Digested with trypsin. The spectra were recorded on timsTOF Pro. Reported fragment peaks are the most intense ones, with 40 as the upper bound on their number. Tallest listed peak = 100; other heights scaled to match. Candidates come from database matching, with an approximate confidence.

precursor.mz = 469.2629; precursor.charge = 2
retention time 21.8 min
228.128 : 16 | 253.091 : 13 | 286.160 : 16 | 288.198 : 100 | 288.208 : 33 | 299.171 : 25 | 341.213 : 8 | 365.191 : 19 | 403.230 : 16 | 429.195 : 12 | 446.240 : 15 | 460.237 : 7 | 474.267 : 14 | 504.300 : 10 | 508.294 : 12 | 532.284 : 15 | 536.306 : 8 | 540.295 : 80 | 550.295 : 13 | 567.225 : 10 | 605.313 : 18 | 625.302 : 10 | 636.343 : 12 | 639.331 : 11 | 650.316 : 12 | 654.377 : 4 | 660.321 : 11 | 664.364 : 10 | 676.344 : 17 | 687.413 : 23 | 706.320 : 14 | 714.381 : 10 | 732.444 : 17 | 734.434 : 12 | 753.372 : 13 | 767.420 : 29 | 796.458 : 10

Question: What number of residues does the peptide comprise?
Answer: 8 residues in total.

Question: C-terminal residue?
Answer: Residue: arginine (R).

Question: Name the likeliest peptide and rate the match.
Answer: GLNIHDIR
Certainty: 95%

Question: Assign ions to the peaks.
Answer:
* 540.295 = y4
* 288.208 = y2
* 767.420 = y6
* 403.230 = y3
* 636.343 = y5-NH3
* 650.316 = b6

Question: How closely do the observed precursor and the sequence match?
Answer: Since the calculated m/z is 469.2643, the error works out to -3.1 ppm.

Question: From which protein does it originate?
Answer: Outer surface protein (BruAb1_1674, Q57BJ1), residues 242 to 249.

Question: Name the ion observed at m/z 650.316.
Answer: It is b6 at m/z 650.316: the first 6 residues (GLNIHD), charge 1+.